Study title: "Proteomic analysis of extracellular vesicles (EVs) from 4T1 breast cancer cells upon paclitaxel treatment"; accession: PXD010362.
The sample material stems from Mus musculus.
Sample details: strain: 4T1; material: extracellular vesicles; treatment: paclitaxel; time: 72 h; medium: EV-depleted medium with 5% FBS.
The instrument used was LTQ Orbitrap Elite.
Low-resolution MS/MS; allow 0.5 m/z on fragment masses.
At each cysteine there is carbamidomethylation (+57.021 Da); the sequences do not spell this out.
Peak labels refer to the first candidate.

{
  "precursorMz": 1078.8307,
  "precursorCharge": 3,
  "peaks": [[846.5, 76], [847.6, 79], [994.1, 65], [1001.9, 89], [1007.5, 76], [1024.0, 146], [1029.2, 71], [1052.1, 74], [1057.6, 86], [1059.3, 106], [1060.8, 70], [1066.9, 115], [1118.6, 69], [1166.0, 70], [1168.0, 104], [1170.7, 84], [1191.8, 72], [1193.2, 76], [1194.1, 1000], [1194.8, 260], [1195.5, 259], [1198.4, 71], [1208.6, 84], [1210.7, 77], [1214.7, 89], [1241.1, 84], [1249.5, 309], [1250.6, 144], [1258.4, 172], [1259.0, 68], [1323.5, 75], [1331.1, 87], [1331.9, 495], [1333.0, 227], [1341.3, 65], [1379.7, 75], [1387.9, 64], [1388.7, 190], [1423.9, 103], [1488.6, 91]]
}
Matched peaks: none made
Peptide call: not identified